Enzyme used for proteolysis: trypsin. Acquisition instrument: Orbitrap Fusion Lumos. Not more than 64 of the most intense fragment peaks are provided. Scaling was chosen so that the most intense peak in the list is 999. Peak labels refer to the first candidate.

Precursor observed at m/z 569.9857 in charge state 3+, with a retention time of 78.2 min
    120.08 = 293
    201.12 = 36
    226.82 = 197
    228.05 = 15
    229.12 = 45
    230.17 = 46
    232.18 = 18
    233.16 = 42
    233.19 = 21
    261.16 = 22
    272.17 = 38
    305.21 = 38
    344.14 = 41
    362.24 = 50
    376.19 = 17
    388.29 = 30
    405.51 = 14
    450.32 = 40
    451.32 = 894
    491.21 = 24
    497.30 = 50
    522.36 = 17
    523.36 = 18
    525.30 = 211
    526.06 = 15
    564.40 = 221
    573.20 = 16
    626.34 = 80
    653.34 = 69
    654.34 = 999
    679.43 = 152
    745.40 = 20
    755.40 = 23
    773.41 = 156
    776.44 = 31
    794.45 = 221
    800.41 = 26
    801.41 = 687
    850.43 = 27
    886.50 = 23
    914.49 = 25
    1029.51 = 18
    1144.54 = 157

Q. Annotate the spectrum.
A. 120.08 immonium F; 201.12 IN(deam)-CO internal; 229.12 IN(deam) internal; 233.16 FI-CO internal; 261.16 FI internal; 305.21 whole tag; 344.14 IN(deam)D internal; 362.24 b1+; 376.19 FIN(deam) internal; 451.32 y1+; 491.21 FIN(deam)D internal; 497.30 a2+; 525.30 b2+; 564.40 y2+; 626.34 a3+; 654.34 b3+; 679.43 y3+; 773.41 a4+; 776.44 y4-H2O+; 794.45 y4+; 801.41 b4+; 886.50 a5+; 914.49 b5+; 1029.51 b6+; 1144.54 b7+

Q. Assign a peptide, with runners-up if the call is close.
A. (tmtpro)-GYEFIN(deam)DIK(tmtpro) [0.99]

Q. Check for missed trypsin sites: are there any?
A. No missed cleavages.